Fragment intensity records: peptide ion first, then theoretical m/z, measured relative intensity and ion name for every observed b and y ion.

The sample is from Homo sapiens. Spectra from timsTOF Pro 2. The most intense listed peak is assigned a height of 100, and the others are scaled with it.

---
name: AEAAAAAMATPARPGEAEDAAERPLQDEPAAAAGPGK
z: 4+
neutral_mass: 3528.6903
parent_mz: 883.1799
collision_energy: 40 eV
peak_list:
  - [272.124, 100.0, "b3"]
  - [301.187, 30.5, "y3"]
  - [343.161, 68.7, "b4"]
  - [414.198, 62.6, "b5"]
  - [429.246, 31.3, "y5"]
  - [485.235, 69.5, "b6"]
  - [500.283, 62.6, "y6"]
  - [556.273, 55.7, "b7"]
  - [571.320, 15.3, "y7"]
  - [661.341, 22.9, "y14²⁺"]
  - [687.313, 30.5, "b8"]
  - [739.392, 24.4, "y15²⁺"]
  - [739.410, 21.4, "y9"]
  - [758.350, 37.4, "b9"]
  - [833.896, 35.9, "b18²⁺"]
  - [839.431, 26.7, "y17²⁺"]
  - [859.398, 18.3, "b10"]
  - [868.452, 33.6, "y10"]
  - [874.950, 17.6, "y18²⁺"]
  - [1174.062, 36.6, "y24²⁺"]

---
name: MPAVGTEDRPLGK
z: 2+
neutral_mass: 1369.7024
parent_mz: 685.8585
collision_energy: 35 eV
peak_list:
  - [300.138, 100.0, "b3"]
  - [317.218, 28.1, "y3"]
  - [399.206, 43.7, "b4"]
  - [456.228, 10.7, "b5"]
  - [557.275, 74.8, "b6"]
  - [570.372, 10.7, "y5"]
  - [685.399, 11.7, "y6"]
  - [814.442, 43.7, "y7"]
  - [915.489, 35.9, "y8"]
  - [972.511, 53.4, "y9"]
  - [1071.579, 50.5, "y10"]
  - [1142.616, 20.4, "y11"]

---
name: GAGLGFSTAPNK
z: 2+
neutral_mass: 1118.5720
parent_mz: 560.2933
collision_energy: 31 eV
peak_list:
  - [261.156, 22.5, "y2"]
  - [299.171, 8.8, "b4"]
  - [356.193, 9.5, "b5"]
  - [358.208, 100.0, "y3"]
  - [429.246, 46.1, "y4"]
  - [503.261, 27.8, "b6"]
  - [530.293, 26.4, "y5"]
  - [617.325, 27.1, "y6"]
  - [762.378, 13.0, "b9"]
  - [764.394, 26.8, "y7"]
  - [821.415, 79.9, "y8"]
  - [934.499, 9.9, "y9"]
  - [991.521, 35.2, "y10"]

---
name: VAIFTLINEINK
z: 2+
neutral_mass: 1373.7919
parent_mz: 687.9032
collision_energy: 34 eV
peak_list:
  - [503.282, 76.1, "y4"]
  - [617.325, 56.5, "y5"]
  - [645.397, 100.0, "b6"]
  - [730.409, 67.4, "y6"]
  - [944.541, 52.2, "y8"]
  - [1091.609, 23.9, "y9"]

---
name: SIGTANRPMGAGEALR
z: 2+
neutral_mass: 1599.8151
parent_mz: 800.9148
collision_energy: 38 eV
peak_list:
  - [258.145, 58.4, "b3"]
  - [359.193, 33.7, "b4"]
  - [359.240, 39.3, "y3"]
  - [616.341, 23.6, "y6"]
  - [673.363, 24.7, "y7"]
  - [700.374, 46.1, "b7"]
  - [901.456, 100.0, "y9"]
  - [1426.711, 13.5, "b15"]